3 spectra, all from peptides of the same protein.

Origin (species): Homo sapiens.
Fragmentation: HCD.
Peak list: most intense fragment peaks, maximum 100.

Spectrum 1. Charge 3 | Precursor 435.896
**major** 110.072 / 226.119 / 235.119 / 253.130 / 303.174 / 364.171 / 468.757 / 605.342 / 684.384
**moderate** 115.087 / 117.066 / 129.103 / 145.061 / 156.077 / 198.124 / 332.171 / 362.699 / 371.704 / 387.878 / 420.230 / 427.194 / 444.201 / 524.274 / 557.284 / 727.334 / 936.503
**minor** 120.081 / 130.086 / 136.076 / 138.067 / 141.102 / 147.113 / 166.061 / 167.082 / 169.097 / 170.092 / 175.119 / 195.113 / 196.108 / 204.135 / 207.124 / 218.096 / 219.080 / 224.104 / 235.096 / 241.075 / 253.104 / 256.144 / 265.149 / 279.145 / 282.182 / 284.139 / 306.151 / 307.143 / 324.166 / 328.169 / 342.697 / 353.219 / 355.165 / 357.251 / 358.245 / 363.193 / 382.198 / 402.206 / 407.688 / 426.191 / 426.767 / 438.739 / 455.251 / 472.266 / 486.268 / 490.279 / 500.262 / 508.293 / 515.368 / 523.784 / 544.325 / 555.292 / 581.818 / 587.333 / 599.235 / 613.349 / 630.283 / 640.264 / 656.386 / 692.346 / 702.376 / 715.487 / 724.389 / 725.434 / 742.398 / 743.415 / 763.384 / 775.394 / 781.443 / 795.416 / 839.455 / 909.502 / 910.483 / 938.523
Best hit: GSPQPPHPALAPH (99%)
Assigned peaks: y(1) 156.077 | y(2) 253.130 | y(3) 324.166 | y(5) 508.293 | y(6) 605.342 | y(6) 2+ 303.174 | y(7) 742.398 | y(7) 2+ 371.704 | y(8) 839.455 | y(8) 2+ 420.230 | y(9) 936.503 | y(9) 2+ 468.757 | y(11) 3+ 387.878 | b(2) 145.061 | y(1)-H2O 138.067 | y(2)-H2O 235.119 | y(10)-NH3 2+ 524.274 | b(3)-H2O 224.104 | a(2) 117.066 | internal PA-CO 141.102 | internal PA 169.097 | internal PP 195.113 | internal PQ-CO 198.124 | internal PQ 226.119 | internal PAL 282.182 | internal PPH 332.171 | internal PALA 353.219 | internal PPHPA 500.262 | internal PQPPH 557.284 | internal PHPALA 587.333 | internal PPHPAL 613.349 | immonium H 110.072

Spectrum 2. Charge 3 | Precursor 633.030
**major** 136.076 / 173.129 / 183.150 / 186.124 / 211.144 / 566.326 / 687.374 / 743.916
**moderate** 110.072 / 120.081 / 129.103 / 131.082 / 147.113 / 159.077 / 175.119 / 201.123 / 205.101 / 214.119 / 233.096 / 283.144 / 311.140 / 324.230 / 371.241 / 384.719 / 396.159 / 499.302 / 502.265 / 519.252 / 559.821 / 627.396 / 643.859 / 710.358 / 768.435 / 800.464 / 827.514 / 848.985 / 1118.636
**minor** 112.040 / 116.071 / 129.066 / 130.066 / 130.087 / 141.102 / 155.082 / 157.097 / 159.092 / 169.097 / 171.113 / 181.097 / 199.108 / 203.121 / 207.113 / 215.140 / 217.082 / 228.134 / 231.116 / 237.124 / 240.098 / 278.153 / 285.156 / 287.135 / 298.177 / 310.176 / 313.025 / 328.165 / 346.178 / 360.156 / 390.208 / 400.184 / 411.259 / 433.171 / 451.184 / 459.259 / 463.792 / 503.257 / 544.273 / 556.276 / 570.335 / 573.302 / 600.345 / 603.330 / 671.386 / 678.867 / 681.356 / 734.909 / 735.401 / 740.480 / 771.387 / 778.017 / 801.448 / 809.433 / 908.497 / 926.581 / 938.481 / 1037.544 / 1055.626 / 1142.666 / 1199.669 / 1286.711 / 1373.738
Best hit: SLPIISSGSEVSLKQPVR (99%)
Assigned peaks: y(1) 175.119 | y(3) 371.241 | y(3) 2+ 186.124 | y(4) 499.302 | y(5) 627.396 | y(6) 740.480 | y(7) 827.514 | y(8) 926.581 | y(8) 2+ 463.792 | y(9) 1055.626 | y(10) 1142.666 | y(11) 1199.669 | y(11) 2+ 600.345 | y(12) 1286.711 | y(12) 2+ 643.859 | y(13) 1373.738 | y(13) 2+ 687.374 | y(14) 2+ 743.916 | y(15) 2+ 800.464 | y(16) 2+ 848.985 | y(16) 3+ 566.326 | b(2) 201.123 | b(3) 298.177 | b(4) 411.259 | y(13)-NH3 2+ 678.867 | y(14)-H2O 2+ 734.909 | y(14)-NH3 2+ 735.401 | a(2) 173.129 | internal LPI 324.230

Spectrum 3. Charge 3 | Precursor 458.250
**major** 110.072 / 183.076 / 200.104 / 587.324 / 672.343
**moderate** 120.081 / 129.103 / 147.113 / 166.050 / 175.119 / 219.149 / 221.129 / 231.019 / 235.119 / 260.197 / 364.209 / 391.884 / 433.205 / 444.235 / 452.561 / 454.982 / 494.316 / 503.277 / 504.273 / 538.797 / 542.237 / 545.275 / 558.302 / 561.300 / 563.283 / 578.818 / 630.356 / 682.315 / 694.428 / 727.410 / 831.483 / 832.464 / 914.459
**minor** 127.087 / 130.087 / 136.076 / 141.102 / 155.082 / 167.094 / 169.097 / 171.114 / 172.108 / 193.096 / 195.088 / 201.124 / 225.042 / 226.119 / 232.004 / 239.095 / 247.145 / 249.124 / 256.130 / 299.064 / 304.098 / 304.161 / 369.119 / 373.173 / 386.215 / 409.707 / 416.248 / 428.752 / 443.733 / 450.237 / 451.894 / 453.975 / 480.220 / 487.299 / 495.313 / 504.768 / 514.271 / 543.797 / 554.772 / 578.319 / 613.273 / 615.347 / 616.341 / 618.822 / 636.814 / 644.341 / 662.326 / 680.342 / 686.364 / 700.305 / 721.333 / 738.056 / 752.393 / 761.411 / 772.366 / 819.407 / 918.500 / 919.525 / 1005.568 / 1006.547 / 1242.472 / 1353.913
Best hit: AQPASSHSLPHIK (99%)
Assigned peaks: y(1) 147.113 | y(2) 260.197 | y(6) 694.428 | y(7) 831.483 | y(7) 2+ 416.248 | y(9) 2+ 503.277 | y(10) 2+ 538.797 | y(11) 2+ 587.324 | y(11) 3+ 391.884 | b(2) 200.104 | y(1)-H2O 129.103 | y(1)-NH3 130.087 | y(11)-H2O 2+ 578.319 | b(2)-NH3 183.076 | a(2) 172.108 | internal PAS 256.130 | internal PASSH 480.220 | immonium H 110.072

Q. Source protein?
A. SHC-transforming protein 4 (SHC4, Q6S5L8).

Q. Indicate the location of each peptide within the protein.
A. GSPQPPHPALAPH (54-66), AQPASSHSLPHIK (506-518), SLPIISSGSEVSLKQPVR (601-618).

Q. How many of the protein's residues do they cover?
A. The protein has 630 residues and they cover 44 of them (7%).